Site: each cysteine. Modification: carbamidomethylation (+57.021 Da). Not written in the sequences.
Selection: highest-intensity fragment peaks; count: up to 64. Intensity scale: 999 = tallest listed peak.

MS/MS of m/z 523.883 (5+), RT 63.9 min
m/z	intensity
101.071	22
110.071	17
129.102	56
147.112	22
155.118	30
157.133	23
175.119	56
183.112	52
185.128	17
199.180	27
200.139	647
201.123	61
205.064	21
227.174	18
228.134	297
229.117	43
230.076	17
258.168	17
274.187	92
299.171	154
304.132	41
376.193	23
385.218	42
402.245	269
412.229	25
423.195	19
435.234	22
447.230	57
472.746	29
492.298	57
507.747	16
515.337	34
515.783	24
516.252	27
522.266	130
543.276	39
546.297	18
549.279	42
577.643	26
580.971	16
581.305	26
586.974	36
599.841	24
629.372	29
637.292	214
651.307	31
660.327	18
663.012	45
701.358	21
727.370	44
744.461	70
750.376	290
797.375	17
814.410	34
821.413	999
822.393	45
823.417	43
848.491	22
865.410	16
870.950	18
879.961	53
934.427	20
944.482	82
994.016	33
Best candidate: VEGHVSSTKPLSHQGTLIDNIQVR (confidence 0.90)
Modifications: none
Chemical formula: C112H187N35O37
Theoretical neutral mass: 2614.3827 Da
Intensity explained: 24%
Cleavages seen: 11 of 23
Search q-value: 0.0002
Peaks accounted for:
402.245 → y3
522.266 → b5
274.187 → y2
201.123 → a2
175.119 → y1
879.961 → b17++
663.012 → b19+++
727.370 → y6-NH3
823.417 → b16++
229.117 → b2
549.279 → b16+++
385.218 → y3-NH3
586.974 → b17+++
814.410 → b16-H2O++
994.016 → b19++
629.372 → y5
101.071 → immonium Q
423.195 → b4
870.950 → b17-H2O++
797.375 → b8
258.168 → y4++
110.071 → immonium H
Probable second peptide in the scan: NIAIDSPYR/2 at m/z 524.77, with b2 228.134, b3 299.171, y3 435.234, y5 637.292, y6 750.376, y7 821.413

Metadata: Digestion was done with trypsin. The measurements used Orbitrap Exploris 480 as the mass spectrometer and HCD for fragmentation.